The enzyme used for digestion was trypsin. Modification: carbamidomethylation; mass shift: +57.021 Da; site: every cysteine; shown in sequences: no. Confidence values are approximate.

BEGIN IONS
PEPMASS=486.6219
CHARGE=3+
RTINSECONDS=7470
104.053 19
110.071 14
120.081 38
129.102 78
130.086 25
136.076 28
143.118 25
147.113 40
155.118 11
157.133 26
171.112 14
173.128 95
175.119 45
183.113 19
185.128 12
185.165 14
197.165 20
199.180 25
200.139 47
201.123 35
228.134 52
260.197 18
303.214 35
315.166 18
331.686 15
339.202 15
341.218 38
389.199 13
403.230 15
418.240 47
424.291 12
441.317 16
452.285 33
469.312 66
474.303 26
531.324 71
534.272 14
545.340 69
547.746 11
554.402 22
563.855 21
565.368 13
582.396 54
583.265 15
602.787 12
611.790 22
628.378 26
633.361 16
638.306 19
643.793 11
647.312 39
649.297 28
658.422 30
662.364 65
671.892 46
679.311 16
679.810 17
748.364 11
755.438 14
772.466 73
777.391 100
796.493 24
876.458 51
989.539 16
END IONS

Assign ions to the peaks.
147.113	y1 +K
303.214	y2 +R
418.240	y3 +D
531.324	y4 +I
662.364	y5 +M
331.686	y5^2+
777.391	y6 +D
389.199	y6^2+
876.458	y7 +V
989.539	y8 +I
469.312	b4
582.396	b5 +I
796.493	b7 +VD
129.102	y1-H2O
130.086	y1-NH3
339.202	b3-NH3
452.285	b4-NH3
565.368	b5-NH3
441.317	a4
554.402	a5
341.218	int(INL)
104.053	immonium M

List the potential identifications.
KINLIVDMIDRK (confident)

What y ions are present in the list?
y1, y2, y3, y4, y5, y6, y7 and y8.

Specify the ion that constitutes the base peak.
At m/z 777.391 the ion is y6, which denotes the last 6 residues (DMIDRK), charge 1+.